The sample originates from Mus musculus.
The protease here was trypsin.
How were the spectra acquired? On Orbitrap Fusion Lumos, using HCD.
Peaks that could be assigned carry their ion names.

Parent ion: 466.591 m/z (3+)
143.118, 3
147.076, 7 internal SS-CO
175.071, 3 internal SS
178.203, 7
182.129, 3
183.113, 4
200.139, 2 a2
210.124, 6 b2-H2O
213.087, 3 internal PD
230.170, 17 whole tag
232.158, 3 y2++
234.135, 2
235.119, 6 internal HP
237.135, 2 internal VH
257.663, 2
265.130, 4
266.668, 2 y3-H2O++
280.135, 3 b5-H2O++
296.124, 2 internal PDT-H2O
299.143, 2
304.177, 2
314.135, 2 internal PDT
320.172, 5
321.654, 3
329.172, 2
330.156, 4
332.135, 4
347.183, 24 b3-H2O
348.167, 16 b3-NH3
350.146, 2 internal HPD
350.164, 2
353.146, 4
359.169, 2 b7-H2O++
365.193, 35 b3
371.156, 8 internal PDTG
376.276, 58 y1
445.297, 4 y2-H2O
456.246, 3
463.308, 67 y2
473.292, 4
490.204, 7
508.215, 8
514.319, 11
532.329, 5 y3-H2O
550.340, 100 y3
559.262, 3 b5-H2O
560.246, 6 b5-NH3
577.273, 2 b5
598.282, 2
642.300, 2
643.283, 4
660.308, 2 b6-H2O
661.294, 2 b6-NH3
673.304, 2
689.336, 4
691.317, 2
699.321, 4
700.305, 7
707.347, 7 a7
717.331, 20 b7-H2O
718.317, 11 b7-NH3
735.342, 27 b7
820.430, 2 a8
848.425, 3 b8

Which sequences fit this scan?
QVHPDTGISSK[+229.1629] 99%

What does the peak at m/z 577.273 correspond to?
At m/z 577.273 the ion is b5, which denotes the first 5 residues (QVHPD), charge 1+.

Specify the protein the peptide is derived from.
H2B.U histone 2 (H2bu2, Q9D2U9), residues 48 to 58 (shared; other genes: 15).